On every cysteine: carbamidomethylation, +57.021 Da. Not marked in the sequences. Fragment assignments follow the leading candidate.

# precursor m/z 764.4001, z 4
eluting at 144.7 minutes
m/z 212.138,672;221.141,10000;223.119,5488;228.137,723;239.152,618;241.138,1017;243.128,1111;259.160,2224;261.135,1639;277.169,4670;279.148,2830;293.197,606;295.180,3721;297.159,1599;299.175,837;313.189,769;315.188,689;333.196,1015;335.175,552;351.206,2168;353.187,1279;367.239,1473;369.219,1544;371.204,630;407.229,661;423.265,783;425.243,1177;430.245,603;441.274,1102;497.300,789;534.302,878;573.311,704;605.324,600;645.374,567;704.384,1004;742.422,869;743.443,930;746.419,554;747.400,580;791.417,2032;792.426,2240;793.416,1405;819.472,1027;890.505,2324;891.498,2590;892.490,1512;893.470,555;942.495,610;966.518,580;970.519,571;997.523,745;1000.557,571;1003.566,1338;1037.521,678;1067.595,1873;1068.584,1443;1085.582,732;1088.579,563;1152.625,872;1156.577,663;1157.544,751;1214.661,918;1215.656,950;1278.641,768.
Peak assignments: {"y16-18^2+": 791.417, "y10": 1067.595, "y11 13C": 1215.656, "y11": 1214.661, "y10^2+": 534.302, "y7": 742.422, "y5-17^2+": 299.175, "y3": 430.245, "y9": 970.519}
ID: LATFLNYMSDVEAGGATVFPDLGAAIWPK
How sure: 0.60

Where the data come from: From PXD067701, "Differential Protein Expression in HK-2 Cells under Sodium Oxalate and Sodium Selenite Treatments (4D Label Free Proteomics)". Organism of origin: Homo sapiens. enzyme=trypsin. Peptides were fragmented with HCD and the spectra were recorded on Q Exactive.